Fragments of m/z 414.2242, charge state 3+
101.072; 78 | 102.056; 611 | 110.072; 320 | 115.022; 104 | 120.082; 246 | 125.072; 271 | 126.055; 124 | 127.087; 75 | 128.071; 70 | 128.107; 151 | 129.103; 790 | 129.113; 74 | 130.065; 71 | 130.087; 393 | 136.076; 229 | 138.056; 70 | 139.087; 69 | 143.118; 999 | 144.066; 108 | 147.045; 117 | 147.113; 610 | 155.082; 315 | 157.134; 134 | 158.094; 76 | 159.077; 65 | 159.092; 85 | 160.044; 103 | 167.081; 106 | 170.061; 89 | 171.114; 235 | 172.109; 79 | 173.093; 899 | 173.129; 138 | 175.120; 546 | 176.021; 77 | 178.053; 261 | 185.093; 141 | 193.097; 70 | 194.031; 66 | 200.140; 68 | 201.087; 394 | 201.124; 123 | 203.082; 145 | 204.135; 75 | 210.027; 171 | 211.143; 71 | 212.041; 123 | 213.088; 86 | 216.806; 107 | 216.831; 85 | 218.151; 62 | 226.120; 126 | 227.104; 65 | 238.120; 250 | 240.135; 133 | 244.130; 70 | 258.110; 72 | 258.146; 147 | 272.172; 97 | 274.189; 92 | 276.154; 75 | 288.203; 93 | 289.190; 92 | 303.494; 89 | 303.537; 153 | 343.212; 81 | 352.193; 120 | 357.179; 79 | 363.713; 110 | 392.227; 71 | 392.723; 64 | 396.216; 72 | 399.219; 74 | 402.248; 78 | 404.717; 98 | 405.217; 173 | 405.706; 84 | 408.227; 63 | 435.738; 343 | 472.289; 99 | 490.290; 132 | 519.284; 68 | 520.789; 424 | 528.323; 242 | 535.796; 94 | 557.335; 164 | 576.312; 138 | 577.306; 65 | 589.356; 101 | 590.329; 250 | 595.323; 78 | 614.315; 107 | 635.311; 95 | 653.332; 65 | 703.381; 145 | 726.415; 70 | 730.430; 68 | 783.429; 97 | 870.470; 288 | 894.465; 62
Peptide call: AEGISGHVTLEK
Confidence in the match: 0.99
Mods: none; Share of listed intensity explained: 37%; Cleavages seen: 9 of 11; Source protein: PhoH family protein (KB449_16495, A0ABT6TIB2); Residues: 419-430; Precursor neutral mass: 1239.651 Da; Order not fixed by the main ion series: A1-E2, T9-L10
Labelled peaks:
173.09 → a2
129.10 → y1-H2O
102.06 → imm(E)
147.11 → y1
520.79 → y10(2+)
201.09 → b2
130.09 → y1-NH3
435.74 → y8(2+)
110.07 → imm(H)
870.47 → y8
258.15 → y2-H2O
576.31 → y11-H2O(2+)
490.29 → y4
363.71 → y6(2+)
589.36 → y5
783.43 → y7
276.15 → y2
258.11 → b3
392.23 → y7(2+)
726.42 → y6
408.23 → prec-H2O(3+)

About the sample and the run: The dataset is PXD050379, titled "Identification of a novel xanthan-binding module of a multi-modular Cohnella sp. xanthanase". Sample organism: Cohnella sp. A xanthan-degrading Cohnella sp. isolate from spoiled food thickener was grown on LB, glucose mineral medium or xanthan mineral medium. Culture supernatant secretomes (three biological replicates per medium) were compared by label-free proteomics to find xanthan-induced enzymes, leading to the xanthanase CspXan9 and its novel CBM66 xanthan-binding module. Sample conditions: strain: 56 VKM B-36720; genome: JAZDQE000000000; material: culture supernatant (secretome); extract: in-gel tryptic digest. The protein sample was treated with trypsin for digestion. Recorded with HCD fragmentation (instrument: Q Exactive HF).